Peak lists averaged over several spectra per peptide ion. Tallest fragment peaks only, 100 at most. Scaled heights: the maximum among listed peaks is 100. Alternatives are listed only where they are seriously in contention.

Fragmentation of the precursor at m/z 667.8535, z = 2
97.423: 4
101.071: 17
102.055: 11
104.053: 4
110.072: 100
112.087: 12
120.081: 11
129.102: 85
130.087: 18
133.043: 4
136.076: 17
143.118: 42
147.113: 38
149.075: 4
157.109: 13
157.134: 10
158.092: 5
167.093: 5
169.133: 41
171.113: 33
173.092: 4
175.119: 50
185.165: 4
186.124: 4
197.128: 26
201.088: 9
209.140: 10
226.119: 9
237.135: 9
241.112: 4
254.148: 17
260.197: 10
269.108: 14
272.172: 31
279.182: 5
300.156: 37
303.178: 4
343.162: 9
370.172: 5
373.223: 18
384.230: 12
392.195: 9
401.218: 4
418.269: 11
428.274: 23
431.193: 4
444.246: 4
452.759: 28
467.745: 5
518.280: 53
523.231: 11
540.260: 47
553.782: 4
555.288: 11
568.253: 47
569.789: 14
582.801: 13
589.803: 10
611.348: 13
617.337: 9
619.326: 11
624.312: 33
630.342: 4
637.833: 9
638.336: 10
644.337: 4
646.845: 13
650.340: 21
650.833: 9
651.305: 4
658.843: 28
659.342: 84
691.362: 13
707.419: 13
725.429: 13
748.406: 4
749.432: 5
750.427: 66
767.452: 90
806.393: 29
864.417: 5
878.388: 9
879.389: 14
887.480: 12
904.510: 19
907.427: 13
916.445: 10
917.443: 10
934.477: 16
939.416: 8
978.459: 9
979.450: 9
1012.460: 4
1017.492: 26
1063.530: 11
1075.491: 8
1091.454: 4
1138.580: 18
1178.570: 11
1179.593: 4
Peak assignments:
175.119,y1 +R
272.172,y2 +P
428.274,y3 +R
767.452,y6 +PLE
384.230,y6^2+
904.510,y7 +H
452.759,y7^2+
518.280,y8^2+ +M
582.801,y9^2+ +E
171.113,b2 +GL
300.156,b3 +E
431.193,b4 +M
568.253,b5 +H
907.427,b8 +PLE
1063.530,b9 +R
157.109,y1-H2O
158.092,y1-NH3
749.432,y6-H2O
750.427,y6-NH3
887.480,y7-NH3
444.246,y7-NH3^2+
630.342,y10-H2O^2+
143.118,a2
540.260,a5
658.843,precursor-H2O^2+
659.342,precursor-NH3^2+
241.112,internal MH-CO
269.108,internal MH
102.055,imm(E)
104.053,imm(M)
110.072,imm(H)
112.087,imm(R-NH3)
Suggested sequence: GLEMHPLERPR (prob. 99%)
Calculated monoisotopic mass: 1333.6925 Da | Order not fixed by the main ion series: G1-L2, P6-E8

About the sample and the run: Organism: Escherichia coli. How were the ions fragmented? By HCD.